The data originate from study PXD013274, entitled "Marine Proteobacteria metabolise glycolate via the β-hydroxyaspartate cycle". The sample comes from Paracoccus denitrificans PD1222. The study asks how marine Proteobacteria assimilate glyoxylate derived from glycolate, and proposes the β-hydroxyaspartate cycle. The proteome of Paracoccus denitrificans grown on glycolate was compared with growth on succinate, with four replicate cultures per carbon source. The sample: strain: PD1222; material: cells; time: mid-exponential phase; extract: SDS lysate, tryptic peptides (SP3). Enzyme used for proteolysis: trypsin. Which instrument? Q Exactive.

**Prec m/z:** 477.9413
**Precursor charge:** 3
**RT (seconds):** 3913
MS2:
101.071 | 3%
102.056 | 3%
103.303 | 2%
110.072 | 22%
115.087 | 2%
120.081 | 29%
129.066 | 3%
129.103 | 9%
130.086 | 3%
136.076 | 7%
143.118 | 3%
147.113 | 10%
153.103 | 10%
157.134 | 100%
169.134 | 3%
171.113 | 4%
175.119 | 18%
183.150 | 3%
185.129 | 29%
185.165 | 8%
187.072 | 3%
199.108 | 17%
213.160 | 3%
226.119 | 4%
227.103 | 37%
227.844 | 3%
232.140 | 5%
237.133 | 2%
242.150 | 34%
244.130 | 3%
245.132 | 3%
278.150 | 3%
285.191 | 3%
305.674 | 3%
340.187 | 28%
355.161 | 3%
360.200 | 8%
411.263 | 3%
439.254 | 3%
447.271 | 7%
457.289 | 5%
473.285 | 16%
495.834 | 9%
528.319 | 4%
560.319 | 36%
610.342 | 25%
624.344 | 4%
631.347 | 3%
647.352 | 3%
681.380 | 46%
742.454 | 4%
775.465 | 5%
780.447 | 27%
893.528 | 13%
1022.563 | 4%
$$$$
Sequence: AIGAPELVAHLQGR (almost certain)
Modified residues: none
Chemical formula: C63H106N20O18
Theoretical neutral mass: 1430.7994 Da
Error: +1.9 ppm
Matched intensity: 79%
Bond coverage: 11 of 13
Protein: tRNA dimethylallyltransferase (miaA, A1B964)
Location: 250-263
Species: Paracoccus denitrificans
Interpreted peaks:
  101.071 immonium Q
  102.056 immonium E
  110.072 immonium H
  129.066 int GA
  143.118 int IG-CO
  157.134 a2
  171.113 int IG
  175.119 y1
  185.129 b2
  185.165 int LV-CO
  199.108 int PE-CO
  213.160 int LV
  226.119 int GAP
  227.103 int PE
  232.140 y2
  242.150 b3
  305.674 y5²⁺
  340.187 int PEL
  355.161 int GAPE
  360.200 y3
  439.254 int PELV
  447.271 y8²⁺
  473.285 y4
  560.319 y10²⁺
  610.342 y5
  624.344 y12²⁺
  647.352 int PELVAH
  681.380 y6
  780.447 y7
  893.528 y8